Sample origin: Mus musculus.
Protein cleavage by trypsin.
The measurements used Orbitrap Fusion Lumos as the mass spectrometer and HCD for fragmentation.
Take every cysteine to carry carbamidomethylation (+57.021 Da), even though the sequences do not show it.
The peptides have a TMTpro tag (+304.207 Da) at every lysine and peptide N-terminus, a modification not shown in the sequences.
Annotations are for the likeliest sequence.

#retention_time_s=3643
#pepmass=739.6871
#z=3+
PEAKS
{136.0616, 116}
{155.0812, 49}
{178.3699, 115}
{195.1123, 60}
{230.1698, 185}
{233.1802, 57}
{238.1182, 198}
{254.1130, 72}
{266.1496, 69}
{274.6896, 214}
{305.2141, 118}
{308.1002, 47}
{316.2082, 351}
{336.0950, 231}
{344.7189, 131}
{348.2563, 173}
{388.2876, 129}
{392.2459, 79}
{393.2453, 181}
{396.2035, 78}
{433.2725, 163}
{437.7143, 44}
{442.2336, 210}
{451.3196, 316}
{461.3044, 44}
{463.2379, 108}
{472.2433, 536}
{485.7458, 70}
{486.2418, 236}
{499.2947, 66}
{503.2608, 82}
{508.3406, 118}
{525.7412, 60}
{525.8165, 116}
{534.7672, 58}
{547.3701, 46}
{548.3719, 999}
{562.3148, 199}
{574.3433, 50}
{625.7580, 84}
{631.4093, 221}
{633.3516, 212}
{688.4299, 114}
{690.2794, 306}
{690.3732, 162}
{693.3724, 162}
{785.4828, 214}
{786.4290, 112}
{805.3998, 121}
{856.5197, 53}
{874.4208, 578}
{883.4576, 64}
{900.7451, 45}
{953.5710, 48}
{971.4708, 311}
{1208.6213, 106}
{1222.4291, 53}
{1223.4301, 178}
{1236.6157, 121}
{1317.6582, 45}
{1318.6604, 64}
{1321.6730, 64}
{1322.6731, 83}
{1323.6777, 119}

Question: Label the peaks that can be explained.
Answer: {"451.3196": "y1 +K", "548.3719": "y2 +P", "274.6896": "y2²⁺", "883.4576": "y5 +PGT[+79.9663]", "442.2336": "y5²⁺", "433.2725": "b1 +Q", "562.3148": "b2 +E", "633.3516": "b3 +A", "690.3732": "b4 +G", "805.3998": "b5 +D", "631.4093": "y3-H3PO4", "316.2082": "y3-H3PO4²⁺", "688.4299": "y4-H3PO4", "344.7189": "y4-H3PO4²⁺", "785.4828": "y5-H3PO4", "393.2453": "y5-H3PO4²⁺", "856.5197": "y6-H3PO4", "953.5710": "y7-H3PO4", "525.8165": "y8-H3PO4²⁺", "574.3433": "y9-H3PO4²⁺", "874.4208": "b6-H3PO4", "971.4708": "b7-H3PO4", "1236.6157": "b10-H3PO4", "155.0812": "int PG", "195.1123": "int PP", "266.1496": "int PPA", "336.0950": "int PGT[+79.9663]", "305.2141": "tag ion"}

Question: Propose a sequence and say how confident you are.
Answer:
- QEAGDS[+79.9663]PPPAPGT[+79.9663]PK [almost certain, 99%]

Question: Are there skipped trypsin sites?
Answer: No missed cleavages.

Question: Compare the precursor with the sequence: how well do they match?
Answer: The calculated m/z equals 739.6877; accordingly, the error equals -0.8 ppm.